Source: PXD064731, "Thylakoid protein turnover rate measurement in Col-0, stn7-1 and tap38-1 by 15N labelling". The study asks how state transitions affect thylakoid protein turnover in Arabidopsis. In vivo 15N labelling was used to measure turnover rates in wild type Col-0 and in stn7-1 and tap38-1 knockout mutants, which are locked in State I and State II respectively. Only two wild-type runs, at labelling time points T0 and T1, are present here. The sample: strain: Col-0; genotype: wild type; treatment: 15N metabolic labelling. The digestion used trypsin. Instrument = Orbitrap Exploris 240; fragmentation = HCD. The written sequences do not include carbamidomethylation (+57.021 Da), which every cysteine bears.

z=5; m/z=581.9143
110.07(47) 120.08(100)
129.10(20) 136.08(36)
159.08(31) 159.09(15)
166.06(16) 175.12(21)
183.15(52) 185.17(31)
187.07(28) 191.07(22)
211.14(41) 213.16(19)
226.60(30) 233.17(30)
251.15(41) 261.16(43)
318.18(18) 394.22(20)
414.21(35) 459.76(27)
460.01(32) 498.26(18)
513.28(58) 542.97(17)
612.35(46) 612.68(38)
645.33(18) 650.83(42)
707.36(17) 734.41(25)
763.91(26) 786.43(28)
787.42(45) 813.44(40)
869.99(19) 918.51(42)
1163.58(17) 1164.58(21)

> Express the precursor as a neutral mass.
That works out to 2904.535 Da: (m/z − 1.00728) × 5.

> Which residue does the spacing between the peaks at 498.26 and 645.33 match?
The gap amounts to 147.07; the matching residue is phenylalanine (F) at residue mass 147.07.

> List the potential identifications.
- IHYVVQGEGSPLVLIHGFGASVFHWR - 99%

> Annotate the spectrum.
110.07 (imm H) | 120.08 (imm F) | 136.08 (imm Y) | 159.08 (int. AS) | 159.09 (imm W) | 175.12 (y1) | 183.15 (int. PL-CO) | 185.17 (int. LV-CO) | 187.07 (int. GE) | 211.14 (int. PL) | 213.16 (int. LV) | 251.15 (b2) | 414.21 (b3) | 498.26 (y3) | 513.28 (b4) | 612.35 (b5) | 612.68 (y16+++) | 645.33 (y4) | 650.83 (y11++) | 707.36 (y12++) | 763.91 (y13++) | 813.44 (y14++) | 869.99 (y15++) | 918.51 (y16++) | 1163.58 (y10) | 1164.58 (y10 13C)

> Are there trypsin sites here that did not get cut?
Zero missed sites.